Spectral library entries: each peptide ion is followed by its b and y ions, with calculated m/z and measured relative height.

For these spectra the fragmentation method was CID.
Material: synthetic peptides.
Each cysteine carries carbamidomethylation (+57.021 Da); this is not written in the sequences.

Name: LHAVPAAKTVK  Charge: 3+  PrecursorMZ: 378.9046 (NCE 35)
126.079 [11] [b2^2+]
147.113 [8] [y1]
211.132 [3] [b4^2+]
238.166 [1] [y4^2+]
246.181 [1] [y2]
251.150 [6] [b2]
259.658 [1] [b5^2+]
273.684 [2] [y5^2+]
295.176 [9] [b6^2+]
322.187 [2] [b3]
330.695 [4] [b7^2+]
347.229 [8] [y3]
357.729 [100] [y7^2+]
394.742 [3] [b8^2+]
407.263 [1] [y8^2+]
421.256 [47] [b4]
442.782 [2] [y9^2+]
445.266 [23] [b9^2+]
475.324 [6] [y4]
494.801 [10] [b10^2+]
511.311 [6] [y10^2+]
518.309 [4] [b5]
546.361 [13] [y5]
589.346 [2] [b6]
617.398 [3] [y6]
660.383 [4] [b7]
714.451 [9] [y7]
788.478 [3] [b8]

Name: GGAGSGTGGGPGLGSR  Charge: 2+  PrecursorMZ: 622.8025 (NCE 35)
262.151 [5] [y2]
319.172 [58] [y3]
330.141 [8] [b5]
387.162 [3] [b6]
432.257 [11] [y4]
488.210 [5] [b7]
489.278 [5] [y5]
501.752 [11] [y12^2+]
530.263 [37] [y13^2+]
545.231 [5] [b8]
565.781 [24] [y14^2+]
586.331 [50] [y6]
594.292 [3] [y15^2+]
602.253 [3] [b9]
643.352 [37] [y7]
659.274 [5] [b10]
700.374 [50] [y8]
757.395 [100] [y9]
858.443 [37] [y10]
915.464 [58] [y11]
926.433 [18] [b13]
1002.496 [13] [y12]
1059.518 [5] [y13]
1070.486 [5] [b15]

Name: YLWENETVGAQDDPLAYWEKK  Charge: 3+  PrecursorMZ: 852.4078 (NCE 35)
277.155 [3] [b2]
463.234 [4] [b3]
517.787 [7] [y8^2+]
575.301 [3] [y9^2+]
590.330 [2] [y4]
592.277 [3] [b4]
632.814 [2] [y10^2+]
706.320 [1] [b5]
732.362 [4] [y12^2+]
753.393 [3] [y5]
760.873 [48] [y13^2+]
810.407 [10] [y14^2+]
824.430 [8] [y6]
835.362 [5] [b6]
860.931 [5] [y15^2+]
925.452 [13] [y16^2+]
982.473 [23] [y17^2+]
1034.567 [5] [y8]
1035.478 [5] [b8]
1046.995 [29] [y18^2+]
1140.034 [100] [y19^2+]
1149.594 [2] [y9]
1196.576 [4] [y20^2+]
1264.621 [2] [y10]
1521.649 [2] [b13]

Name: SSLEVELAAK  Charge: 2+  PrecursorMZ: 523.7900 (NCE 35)
175.071 [13] [b2]
218.150 [20] [y2]
288.155 [7] [b3]
289.187 [19] [y3]
402.271 [24] [y4]
417.198 [41] [b4]
436.758 [91] [y8^2+]
480.274 [9] [y9^2+]
516.266 [21] [b5]
531.314 [34] [y5]
630.382 [94] [y6]
645.309 [11] [b6]
758.393 [10] [b7]
759.425 [100] [y7]
829.430 [27] [b8]
872.509 [64] [y8]
900.467 [14] [b9]
959.541 [2] [y9]

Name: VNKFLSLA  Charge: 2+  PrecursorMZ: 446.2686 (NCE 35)
203.139 [22] [y2]
214.119 [32] [b2]
290.171 [39] [y3]
342.214 [16] [b3]
345.203 [5] [b6^2+]
396.734 [3] [y7^2+]
401.745 [92] [b7^2+]
403.255 [12] [y4]
489.282 [17] [b4]
550.324 [24] [y5]
602.366 [84] [b5]
678.419 [100] [y6]
689.398 [46] [b6]
792.461 [43] [y7]
802.482 [17] [b7]

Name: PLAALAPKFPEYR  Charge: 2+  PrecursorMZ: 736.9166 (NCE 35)
211.144 [2] [b2]
282.181 [9] [b3]
338.182 [25] [y2]
353.218 [11] [b4]
381.747 [1] [b8^2+]
420.224 [2] [y6^2+]
466.302 [14] [b5]
467.225 [2] [y3]
468.751 [3] [y7^2+]
503.808 [1] [b10^2+]
504.269 [10] [y8^2+]
537.340 [22] [b6]
560.811 [2] [y9^2+]
564.278 [10] [y4]
596.330 [5] [y10^2+]
631.848 [21] [y11^2+]
634.392 [2] [b7]
688.390 [5] [y12^2+]
711.346 [7] [y5]
762.487 [3] [b8]
839.441 [2] [y6]
909.556 [7] [b9]
936.494 [100] [y7]
1007.531 [40] [y8]
1120.615 [10] [y9]
1135.651 [33] [b11]
1191.652 [3] [y10]
1262.689 [3] [y11]
1298.714 [2] [b12]

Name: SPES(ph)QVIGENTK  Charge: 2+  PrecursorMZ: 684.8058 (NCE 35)
248.160 [4] [y2]
314.135 [4] [b3]
362.203 [15] [y3]
444.743 [4] [y8^2+]
481.133 [2] [b4]
491.246 [7] [y4]
528.242 [4] [y9^2+]
548.267 [100] [y5]
592.763 [13] [y10^2+]
609.192 [5] [b5]
641.290 [15] [y11^2+]
661.352 [52] [y6]
708.260 [11] [b6]
760.420 [14] [y7]
821.344 [13] [b7]
878.366 [2] [b8]
888.479 [5] [y8]
1007.408 [5] [b9]
1055.477 [5] [y9]
1121.451 [2] [b10]
1184.520 [2] [y10]
1222.499 [2] [b11]

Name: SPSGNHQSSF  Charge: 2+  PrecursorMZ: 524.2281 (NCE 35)
166.086 [27] [y1]
185.092 [19] [b2]
253.118 [38] [y2]
272.124 [5] [b3]
329.146 [2] [b4]
340.150 [10] [y3]
354.657 [15] [b7^2+]
398.173 [17] [b8^2+]
432.186 [100] [y8^2+]
441.689 [44] [b9^2+]
443.188 [5] [b5]
468.209 [12] [y4]
480.712 [62] [y9^2+]
580.247 [17] [b6]
605.268 [8] [y5]
708.306 [32] [b7]
719.311 [7] [y6]
776.332 [25] [y7]
795.338 [49] [b8]
863.364 [40] [y8]
882.370 [35] [b9]

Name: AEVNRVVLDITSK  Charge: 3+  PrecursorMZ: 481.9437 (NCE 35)
201.087 [11] [b2]
285.653 [2] [b5^2+]
300.155 [2] [b3]
335.193 [10] [y3]
338.697 [4] [y6^2+]
384.722 [21] [b7^2+]
388.232 [2] [y7^2+]
437.766 [3] [y8^2+]
441.264 [8] [b8^2+]
448.277 [5] [y4]
498.777 [3] [b9^2+]
515.816 [2] [y9^2+]
563.304 [11] [y5]
570.299 [4] [b5]
572.838 [18] [y10^2+]
605.843 [1] [b11^2+]
622.372 [100] [y11^2+]
669.368 [10] [b6]
676.388 [27] [y6]
686.893 [6] [y12^2+]
768.436 [3] [b7]
775.456 [7] [y7]

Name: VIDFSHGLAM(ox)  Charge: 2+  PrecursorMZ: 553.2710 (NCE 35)
166.053 [21] [y1]
213.160 [24] [b2]
237.090 [48] [y2]
328.187 [11] [b3]
350.174 [1] [y3]
378.687 [2] [b7^2+]
389.681 [2] [y7^2+]
407.196 [9] [y4]
435.229 [3] [b8^2+]
447.195 [7] [y8^2+]
470.748 [25] [b9^2+]
475.255 [10] [b4]
503.737 [16] [y9^2+]
544.255 [92] [y5]
562.287 [2] [b5]
631.287 [10] [y6]
699.346 [5] [b6]
756.367 [3] [b7]
778.355 [21] [y7]
869.452 [100] [b8]
893.382 [93] [y8]
940.489 [72] [b9]
1006.466 [3] [y9]

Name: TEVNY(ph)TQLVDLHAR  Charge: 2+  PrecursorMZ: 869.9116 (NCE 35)
330.166 [4] [b3]
383.215 [15] [y3]
412.243 [1] [y7^2+]
444.209 [3] [b4]
496.299 [39] [y4]
611.326 [100] [y5]
648.311 [5] [y10^2+]
687.239 [19] [b5]
705.332 [33] [y11^2+]
710.394 [57] [y6]
747.337 [4] [b12^2+]
754.867 [53] [y12^2+]
782.856 [6] [b13^2+]
788.286 [7] [b6]
819.388 [19] [y13^2+]
823.478 [36] [y7]
916.345 [7] [b7]
951.537 [21] [y8]
1029.429 [19] [b8]
1052.585 [51] [y9]
1128.497 [27] [b9]
1243.524 [15] [b10]
1295.614 [15] [y10]
1356.608 [4] [b11]
1409.657 [11] [y11]
1493.667 [9] [b12]
1508.726 [2] [y12]
1564.704 [9] [b13]

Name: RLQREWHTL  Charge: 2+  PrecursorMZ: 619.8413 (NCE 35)
233.150 [4] [y2]
342.201 [8] [b5^2+]
370.208 [6] [y3]
398.251 [6] [b3]
421.219 [6] [y6^2+]
435.241 [17] [b6^2+]
485.249 [4] [y7^2+]
503.770 [40] [b7^2+]
541.791 [17] [y8^2+]
554.352 [100] [b4]
556.288 [33] [y4]
683.395 [15] [b5]
685.330 [4] [y5]
841.432 [6] [y6]
869.474 [4] [b6]
969.490 [8] [y7]
1082.574 [12] [y8]